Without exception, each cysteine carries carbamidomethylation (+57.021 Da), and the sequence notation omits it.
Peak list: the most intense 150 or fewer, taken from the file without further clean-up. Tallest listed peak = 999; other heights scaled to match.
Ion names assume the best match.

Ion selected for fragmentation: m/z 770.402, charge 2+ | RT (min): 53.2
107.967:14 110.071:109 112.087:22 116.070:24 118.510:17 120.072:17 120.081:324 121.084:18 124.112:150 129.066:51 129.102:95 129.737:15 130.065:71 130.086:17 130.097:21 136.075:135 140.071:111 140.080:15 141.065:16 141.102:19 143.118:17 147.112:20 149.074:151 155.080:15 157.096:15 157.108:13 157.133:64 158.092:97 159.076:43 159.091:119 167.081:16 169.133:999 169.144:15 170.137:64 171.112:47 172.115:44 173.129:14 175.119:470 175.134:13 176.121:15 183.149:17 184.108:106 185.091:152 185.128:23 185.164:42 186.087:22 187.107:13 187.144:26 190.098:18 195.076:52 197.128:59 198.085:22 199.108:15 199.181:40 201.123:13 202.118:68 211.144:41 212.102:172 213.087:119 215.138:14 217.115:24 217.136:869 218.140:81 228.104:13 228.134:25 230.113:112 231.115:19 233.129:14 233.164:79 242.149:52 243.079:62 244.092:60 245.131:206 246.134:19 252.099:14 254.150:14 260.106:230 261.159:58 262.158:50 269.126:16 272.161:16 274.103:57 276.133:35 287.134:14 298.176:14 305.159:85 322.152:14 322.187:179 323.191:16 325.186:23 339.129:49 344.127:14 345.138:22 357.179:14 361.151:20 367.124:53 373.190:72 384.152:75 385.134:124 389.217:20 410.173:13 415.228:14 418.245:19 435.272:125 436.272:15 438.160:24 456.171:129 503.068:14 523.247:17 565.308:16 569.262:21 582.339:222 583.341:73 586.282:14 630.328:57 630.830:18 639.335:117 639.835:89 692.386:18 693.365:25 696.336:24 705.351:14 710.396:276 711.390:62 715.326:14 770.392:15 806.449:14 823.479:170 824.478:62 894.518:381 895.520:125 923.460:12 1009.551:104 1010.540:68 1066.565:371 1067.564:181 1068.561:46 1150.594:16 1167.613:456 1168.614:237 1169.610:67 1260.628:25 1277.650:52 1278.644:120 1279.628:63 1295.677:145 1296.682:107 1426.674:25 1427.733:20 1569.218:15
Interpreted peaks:
175.119: y1+
322.187: y2+
435.272: y3+
582.339: y4+
710.396: y5+
823.479: y6+
894.518: y7+
1009.551: y8+
1066.565: y9+
1167.613: y10+
1295.677: y11+
245.131: b2+
373.190: b3+
157.108: y1-H2O+
158.092: y1-NH3+
305.159: y2-NH3+
418.245: y3-NH3+
565.308: y4-NH3+
693.365: y5-NH3+
806.449: y6-NH3+
1150.594: y10-NH3+
1277.650: y11-H2O+
1278.644: y11-NH3+
639.335: y11-H2O++
705.351: y12-NH3++
217.136: a2+
141.065: int(TG-H2O)
157.133: int(AL-CO)
159.076: int(TG)
185.128: int(AL)
202.118: int(QT-CO)
212.102: int(QT-H2O)
230.113: int(QT)
233.164: int(FL-CO)
242.149: int(LQ)
244.092: int(GDA)
260.106: int(MQ)
261.159: int(FL)
269.126: int(QTG-H2O)
274.103: int(TGD)
276.133: int(QF)
287.134: int(QTG)
345.138: int(TGDA)
357.179: int(GDAL)
361.151: int(MQT)
389.217: int(LQF)
112.087: immonium R-NH3
120.081: immonium F
121.084: immonium F iso1
176.121: y1+ iso1
218.140: a2+ iso1
231.115: int(QT) iso1
246.134: b2+ iso1
323.191: y2+ iso1
436.272: y3+ iso1
583.341: y4+ iso1
639.835: y11-H2O++ iso1
824.478: y6+ iso1
895.520: y7+ iso1
1067.564: y9+ iso1
1068.561: y9+ iso2
1168.614: y10+ iso1
1169.610: y10+ iso2
1296.682: y11+ iso1
Peptide call: IMQTGDALQFLFR (prob. 0.99)
Theoretical neutral mass: 1538.7915 Da; Share of listed intensity explained: 62%; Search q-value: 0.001; Neutral mass: 1538.789 Da; Order not shown by the fragments: I1-M2

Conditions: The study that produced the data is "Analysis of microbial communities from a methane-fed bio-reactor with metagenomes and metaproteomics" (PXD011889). Sample conditions: organism: bioreactor microbial community (Methylocystis, Pseudoxanthomonas, Meiothermus); treatment: methane with selenate as electron acceptor. Proteins were digested with trypsin. The spectra come from Q Exactive Plus, and fragmentation was by HCD.